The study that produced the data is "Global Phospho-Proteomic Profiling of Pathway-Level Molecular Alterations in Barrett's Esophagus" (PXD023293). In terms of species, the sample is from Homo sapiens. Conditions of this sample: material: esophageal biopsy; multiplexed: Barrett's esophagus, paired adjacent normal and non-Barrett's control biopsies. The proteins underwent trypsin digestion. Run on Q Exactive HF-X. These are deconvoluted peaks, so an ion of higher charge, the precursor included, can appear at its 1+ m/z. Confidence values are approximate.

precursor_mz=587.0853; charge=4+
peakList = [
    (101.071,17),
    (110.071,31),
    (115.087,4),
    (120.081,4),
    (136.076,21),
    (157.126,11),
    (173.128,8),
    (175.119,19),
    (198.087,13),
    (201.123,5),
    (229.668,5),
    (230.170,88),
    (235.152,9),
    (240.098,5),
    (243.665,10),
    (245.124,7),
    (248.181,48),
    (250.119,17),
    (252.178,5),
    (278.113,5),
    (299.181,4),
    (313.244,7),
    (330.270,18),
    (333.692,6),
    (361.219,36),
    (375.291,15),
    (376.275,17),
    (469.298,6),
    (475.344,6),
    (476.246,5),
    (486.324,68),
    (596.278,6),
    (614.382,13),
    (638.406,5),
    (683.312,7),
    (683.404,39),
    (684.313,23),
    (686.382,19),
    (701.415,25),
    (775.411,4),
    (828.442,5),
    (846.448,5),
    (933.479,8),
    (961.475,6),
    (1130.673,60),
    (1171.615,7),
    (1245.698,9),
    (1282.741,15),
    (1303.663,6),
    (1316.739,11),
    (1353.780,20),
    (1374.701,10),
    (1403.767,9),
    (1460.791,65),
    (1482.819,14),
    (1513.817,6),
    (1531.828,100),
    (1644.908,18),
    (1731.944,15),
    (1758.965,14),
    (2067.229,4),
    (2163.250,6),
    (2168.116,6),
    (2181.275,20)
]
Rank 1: [TMT6plex]-KQQSIAGSADSK[TMT6plex]PIDVSR (prob. 0.95)
Theoretical neutral mass: 2344.3116 Da
Share of listed intensity explained: 62%
Cleavages seen: 13 of 17
Species: Homo sapiens
Neutral mass: 2344.312 Da
Order taken from the database: K1-Q2, S11-K12, P13-I14, V16-S17
Fragment annotation: immonium Q = 101.071, SI-CO internal = 173.128, y1 = 175.119, SI internal = 201.123, intact tag = 230.170, b2-NH3++ = 235.152, b2++ = 243.665, y2-NH3 = 245.124, b3-NH3++ = 299.181, a1 = 330.270, y3 = 361.219, b2-NH3 = 469.298, y4 = 476.246, b2 = 486.324, b3 = 614.382, b4-H2O = 683.404, y6 = 686.382, b4 = 701.415, y8 = 1130.673, y9 = 1245.698, y10 = 1316.739, y11 = 1403.767, y12 = 1460.791, y13-H2O = 1513.817, y13 = 1531.828, y14 = 1644.908, y15 = 1731.944